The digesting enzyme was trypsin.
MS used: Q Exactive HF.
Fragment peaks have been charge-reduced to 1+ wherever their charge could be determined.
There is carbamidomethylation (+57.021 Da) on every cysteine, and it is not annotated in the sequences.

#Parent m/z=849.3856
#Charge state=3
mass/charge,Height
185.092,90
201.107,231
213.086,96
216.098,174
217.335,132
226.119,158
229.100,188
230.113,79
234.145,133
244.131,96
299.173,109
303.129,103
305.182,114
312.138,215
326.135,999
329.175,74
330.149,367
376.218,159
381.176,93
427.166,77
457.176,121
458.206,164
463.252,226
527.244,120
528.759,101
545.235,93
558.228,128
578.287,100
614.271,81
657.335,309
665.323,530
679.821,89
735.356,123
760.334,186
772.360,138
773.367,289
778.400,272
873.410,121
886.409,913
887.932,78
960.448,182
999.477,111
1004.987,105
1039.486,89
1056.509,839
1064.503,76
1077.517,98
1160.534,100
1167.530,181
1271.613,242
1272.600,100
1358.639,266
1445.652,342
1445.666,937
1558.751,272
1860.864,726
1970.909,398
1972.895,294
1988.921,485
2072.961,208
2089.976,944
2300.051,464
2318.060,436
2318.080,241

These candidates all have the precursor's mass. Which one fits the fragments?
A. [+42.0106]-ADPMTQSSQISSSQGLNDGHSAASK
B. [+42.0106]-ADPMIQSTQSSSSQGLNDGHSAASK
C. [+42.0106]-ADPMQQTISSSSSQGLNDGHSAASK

A, i.e. [+42.0106]-ADPMTQSSQISSSQGLNDGHSAASK.

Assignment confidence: high
Interpreted peaks:
ion	m/z
b3	326.135
y21	2089.976
y15	1445.666
y9	886.409
y11	1056.509
y19	1860.864
y20	1988.921
y23-18	2300.051
y23	2318.060
y20-18	1970.909
internal PMT	330.149
y7	657.335
y23^3+	773.367
y16	1558.751
y14	1358.639
y13	1271.613
internal PM-28	201.107
y5	463.252
internal PMT-18	312.138
y21-17	2072.961
internal PM	229.100
y12-17	1167.530
internal QS	216.098
internal PMTQ	458.206
y4	376.218
y8	772.360
y2	234.145
b5	558.228
b4	457.176
y3	305.182
y10	999.477
internal QGL	299.173
internal QSS	303.129
y11^2+	528.759
internal DP	213.086
internal DP-28	185.092
y14^2+	679.821
y11-17	1039.486
internal TQ	230.113